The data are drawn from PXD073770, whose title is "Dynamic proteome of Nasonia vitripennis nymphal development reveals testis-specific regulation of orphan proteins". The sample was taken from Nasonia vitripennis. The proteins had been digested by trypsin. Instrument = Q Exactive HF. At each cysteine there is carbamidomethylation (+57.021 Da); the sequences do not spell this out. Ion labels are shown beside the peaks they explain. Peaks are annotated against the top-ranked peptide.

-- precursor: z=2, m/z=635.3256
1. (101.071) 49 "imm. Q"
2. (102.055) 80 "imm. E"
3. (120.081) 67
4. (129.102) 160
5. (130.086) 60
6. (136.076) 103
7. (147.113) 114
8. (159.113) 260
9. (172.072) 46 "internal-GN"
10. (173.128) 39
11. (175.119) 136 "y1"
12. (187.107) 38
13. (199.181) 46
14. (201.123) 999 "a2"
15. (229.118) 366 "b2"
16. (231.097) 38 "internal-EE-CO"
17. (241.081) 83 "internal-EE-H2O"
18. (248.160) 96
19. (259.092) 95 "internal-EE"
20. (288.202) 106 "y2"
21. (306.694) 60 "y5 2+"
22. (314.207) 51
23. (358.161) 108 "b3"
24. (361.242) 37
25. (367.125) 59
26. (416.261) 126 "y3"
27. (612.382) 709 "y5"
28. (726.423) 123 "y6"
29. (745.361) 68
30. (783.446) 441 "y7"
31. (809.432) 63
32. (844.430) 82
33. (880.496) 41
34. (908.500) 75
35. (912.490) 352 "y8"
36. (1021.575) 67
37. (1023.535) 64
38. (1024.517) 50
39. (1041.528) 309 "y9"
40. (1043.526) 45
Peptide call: DIEEGNPVQLR [0.99]
Modified residues: none
Error: +0.4 ppm
Intensity explained: 71%
Backbone bonds with an ion: 8 of 10
Taxon: Nasonia vitripennis